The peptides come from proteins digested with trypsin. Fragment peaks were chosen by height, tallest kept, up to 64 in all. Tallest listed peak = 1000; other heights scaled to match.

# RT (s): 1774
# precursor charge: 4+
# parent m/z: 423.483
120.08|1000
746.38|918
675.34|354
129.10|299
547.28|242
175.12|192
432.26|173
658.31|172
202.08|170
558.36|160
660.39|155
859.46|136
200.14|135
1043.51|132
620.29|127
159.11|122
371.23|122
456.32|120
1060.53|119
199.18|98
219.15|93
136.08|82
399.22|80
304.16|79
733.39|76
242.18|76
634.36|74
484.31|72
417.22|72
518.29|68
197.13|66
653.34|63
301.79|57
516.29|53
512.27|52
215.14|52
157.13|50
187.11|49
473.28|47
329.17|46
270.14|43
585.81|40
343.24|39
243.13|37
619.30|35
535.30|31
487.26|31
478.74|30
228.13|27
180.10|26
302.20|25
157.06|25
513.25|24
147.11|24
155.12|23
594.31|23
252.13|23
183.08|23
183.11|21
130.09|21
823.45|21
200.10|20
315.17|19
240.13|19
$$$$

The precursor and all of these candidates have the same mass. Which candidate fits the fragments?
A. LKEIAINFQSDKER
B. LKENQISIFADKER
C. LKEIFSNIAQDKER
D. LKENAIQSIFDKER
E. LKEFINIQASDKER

C: LKEIFSNIAQDKER. For the b and y ions, the match counts are 7 for A, 6 for B, 13 for C, 7 for D and 8 for E.

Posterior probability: 0.99
Matched peaks: 120.08 (immonium F); 175.12 (y1); 200.10 (internal AQ); 200.14 (internal NI-CO); 202.08 (internal SN); 215.14 (internal EI-CO); 228.13 (internal NI); 242.18 (b2); 243.13 (internal EI); 304.16 (y2); 315.17 (internal SNI); 329.17 (y5-H2O(2+)); 343.24 (a3); 371.23 (b3); 432.26 (y3); 456.32 (a4); 473.28 (b8(2+)); 478.74 (y8-NH3(2+)); 484.31 (b4); 487.26 (y8(2+)); 547.28 (y4); 658.31 (y5-NH3); 675.34 (y5); 746.38 (y6); 859.46 (y7); 1043.51 (y9-NH3); 1060.53 (y9)
Likely also present: VFAEGIHVGGQR (3+, m/z 423.89): 417.22 (y4); 516.29 (y5); 653.34 (y6); 823.45 (y8)